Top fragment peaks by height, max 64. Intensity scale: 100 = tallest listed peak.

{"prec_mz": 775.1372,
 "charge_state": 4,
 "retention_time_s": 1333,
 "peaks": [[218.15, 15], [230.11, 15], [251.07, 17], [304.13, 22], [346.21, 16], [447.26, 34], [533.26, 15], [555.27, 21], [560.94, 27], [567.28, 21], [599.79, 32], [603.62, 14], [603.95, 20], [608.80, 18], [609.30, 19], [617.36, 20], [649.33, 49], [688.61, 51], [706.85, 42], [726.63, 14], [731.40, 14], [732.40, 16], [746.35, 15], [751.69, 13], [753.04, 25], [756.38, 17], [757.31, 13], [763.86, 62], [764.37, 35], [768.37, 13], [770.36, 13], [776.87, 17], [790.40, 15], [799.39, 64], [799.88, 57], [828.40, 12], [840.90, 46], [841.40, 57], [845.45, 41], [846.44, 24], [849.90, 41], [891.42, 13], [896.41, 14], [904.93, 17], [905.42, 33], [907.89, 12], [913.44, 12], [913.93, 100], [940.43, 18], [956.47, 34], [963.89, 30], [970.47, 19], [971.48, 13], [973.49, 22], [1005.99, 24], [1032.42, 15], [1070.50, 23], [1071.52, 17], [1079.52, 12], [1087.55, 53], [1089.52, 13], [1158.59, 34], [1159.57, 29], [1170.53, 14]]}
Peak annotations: 218.15 is y2 | 346.21 is y3 | 447.26 is y4 | 617.36 is y6 | 731.40 is y7 | 845.45 is y8 | 973.49 is y9 | 1087.55 is y10 | 1158.59 is y11 | 599.79 is b10(2+) | 649.33 is b11(2+) | 706.85 is b12(2+) | 763.86 is b13(2+) | 799.39 is b14(2+) | 533.26 is b14(3+) | 849.90 is b15(2+) | 913.93 is b16(2+) | 970.47 is b17(2+) | 1005.99 is b18(2+) | 751.69 is b20(3+) | 956.47 is y9-NH3 | 1070.50 is y10-NH3 | 555.27 is b9-H2O(2+) | 840.90 is b15-H2O(2+) | 841.40 is b15-NH3(2+) | 904.93 is b16-H2O(2+) | 905.42 is b16-NH3(2+) | 230.11 is int(TQ)
Call: KQAEQERQEAVDNATQLANQNNGLTQAK
Assignment confidence: 99%
Alternative assignments: none found
Elemental formula: C125H209N43O49; Theoretical neutral mass: 3096.5184 Da; Precursor error: +0.4 ppm; Explained intensity: 57%; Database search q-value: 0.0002; Stretches of unproven order: K1-A10, G23-L24, A27-K28

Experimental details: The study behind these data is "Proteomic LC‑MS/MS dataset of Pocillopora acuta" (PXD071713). Sample source (organism): Pocillopora acuta. Sample details: material: whole larvae (pool of 10); time: stage 4 settler. The peptides come from proteins digested with trypsin. Instrument: Q Exactive HF (fragmentation by HCD).